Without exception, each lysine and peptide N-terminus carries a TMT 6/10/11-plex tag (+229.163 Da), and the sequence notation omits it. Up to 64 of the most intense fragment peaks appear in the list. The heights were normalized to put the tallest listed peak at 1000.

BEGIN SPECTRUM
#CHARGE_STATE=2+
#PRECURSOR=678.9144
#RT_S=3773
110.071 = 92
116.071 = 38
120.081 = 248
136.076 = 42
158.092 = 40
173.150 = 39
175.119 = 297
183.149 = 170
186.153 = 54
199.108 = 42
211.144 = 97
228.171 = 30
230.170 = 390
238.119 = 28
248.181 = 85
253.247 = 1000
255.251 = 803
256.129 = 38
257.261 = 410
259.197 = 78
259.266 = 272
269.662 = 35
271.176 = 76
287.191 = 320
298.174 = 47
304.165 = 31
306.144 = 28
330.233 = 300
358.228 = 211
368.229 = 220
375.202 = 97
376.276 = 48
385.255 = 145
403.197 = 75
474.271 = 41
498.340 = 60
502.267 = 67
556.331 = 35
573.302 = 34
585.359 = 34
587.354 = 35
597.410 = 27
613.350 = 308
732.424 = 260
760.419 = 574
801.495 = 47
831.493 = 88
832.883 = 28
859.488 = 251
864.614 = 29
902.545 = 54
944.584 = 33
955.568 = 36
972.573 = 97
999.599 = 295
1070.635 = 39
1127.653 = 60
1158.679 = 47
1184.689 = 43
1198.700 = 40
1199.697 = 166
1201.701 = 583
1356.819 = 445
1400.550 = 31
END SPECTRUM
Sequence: GAPTGFVLPIR
How sure: very strong, 99%
Also possible: nothing close
PTMs: only the fixed ones | Calculated monoisotopic mass: 1355.8128 Da | Precursor error: +1.1 ppm | Measured neutral mass: 1355.814 Da
Identified fragments: 175.119 -> y1; 385.255 -> y3; 498.340 -> y4; 597.410 -> y5; 801.495 -> y7; 902.545 -> y8; 999.599 -> y9; 1070.635 -> y10; 287.191 -> b1; 358.228 -> b2; 556.331 -> b4; 613.350 -> b5; 760.419 -> b6; 859.488 -> b7; 972.573 -> b8; 158.092 -> y1-NH3; 271.176 -> y2-NH3; 368.229 -> y3-NH3; 259.197 -> a1; 330.233 -> a2; 585.359 -> a5; 732.424 -> a6; 831.493 -> a7; 1356.819 -> parent; 238.119 -> PTG-H2O internal; 256.129 -> PTG internal; 304.165 -> GFV internal; 306.144 -> TGF internal; 403.197 -> PTGF internal; 502.267 -> PTGFV internal; 120.081 -> immonium F; 230.170 -> whole tag

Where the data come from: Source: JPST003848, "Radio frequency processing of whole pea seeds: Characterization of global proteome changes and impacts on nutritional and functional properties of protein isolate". Taxon: Lathyrus oleraceus subsp. oleraceus. Recorded for this sample: material: seed protein isolate. Enzyme: trypsin. Analysis was carried out on Q Exactive.